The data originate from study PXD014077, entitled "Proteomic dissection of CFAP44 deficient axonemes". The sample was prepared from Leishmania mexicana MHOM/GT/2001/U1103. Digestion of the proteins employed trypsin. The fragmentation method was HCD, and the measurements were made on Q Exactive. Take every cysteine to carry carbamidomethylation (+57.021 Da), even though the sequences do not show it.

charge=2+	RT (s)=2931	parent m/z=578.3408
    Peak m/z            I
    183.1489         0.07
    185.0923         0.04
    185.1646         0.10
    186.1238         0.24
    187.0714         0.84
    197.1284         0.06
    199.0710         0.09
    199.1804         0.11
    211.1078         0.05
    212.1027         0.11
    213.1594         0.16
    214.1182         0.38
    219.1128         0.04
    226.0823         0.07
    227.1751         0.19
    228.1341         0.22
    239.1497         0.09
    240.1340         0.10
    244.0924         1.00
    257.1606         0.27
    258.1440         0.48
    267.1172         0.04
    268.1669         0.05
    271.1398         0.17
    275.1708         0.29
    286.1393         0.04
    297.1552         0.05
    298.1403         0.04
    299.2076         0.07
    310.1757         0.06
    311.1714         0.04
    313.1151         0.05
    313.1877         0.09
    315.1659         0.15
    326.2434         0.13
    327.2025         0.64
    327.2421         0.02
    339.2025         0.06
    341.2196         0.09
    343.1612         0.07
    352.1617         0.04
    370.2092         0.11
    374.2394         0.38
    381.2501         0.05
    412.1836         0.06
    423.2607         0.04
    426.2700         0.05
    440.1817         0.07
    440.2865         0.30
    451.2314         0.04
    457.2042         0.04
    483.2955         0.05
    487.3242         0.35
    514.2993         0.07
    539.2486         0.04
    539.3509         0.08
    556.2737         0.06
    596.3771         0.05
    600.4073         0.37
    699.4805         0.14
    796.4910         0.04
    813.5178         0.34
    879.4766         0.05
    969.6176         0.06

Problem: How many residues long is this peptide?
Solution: 11 residues long.

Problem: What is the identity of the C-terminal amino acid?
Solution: Lysine, i.e. K.

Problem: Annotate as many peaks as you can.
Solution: y2 275.17, y3 374.24, y4 487.32, y5 600.41, y6 699.48, y7 813.52, y9 969.62, b2 187.07, b3 244.09, b4 343.16, b5 457.20, b6 556.27, y2-18 257.16, y2-17 258.14, y7-17 796.49, b3-18 226.08, b5-17 440.18, b6-17 539.25, a4 315.17, int(VL-28) 185.16, int(VN-28) 186.12, int(LL-28) 199.18, int(VL) 213.16, int(VN) 214.12, int(LL) 227.18, int(VQ) 228.13, int(GVN) 271.14, int(VNV) 313.19, int(VLL) 326.24, int(NVL) 327.20, int(LVQ) 341.22, int(GVNV) 370.21, int(VNVL) 426.27, int(NVLL) 440.29

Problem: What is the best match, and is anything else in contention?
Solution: DAGVNVLLVQK
Conf.: almost certain, 99%
Could also be: none found

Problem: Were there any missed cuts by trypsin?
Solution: No.

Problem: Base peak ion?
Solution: What appears at m/z 244.0924 is b3, namely the first 3 residues (DAG), charge 1+.

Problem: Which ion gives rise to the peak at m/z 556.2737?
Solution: That's b6 at m/z 556.2737, in other words the first 6 residues (DAGVNV), charge 1+.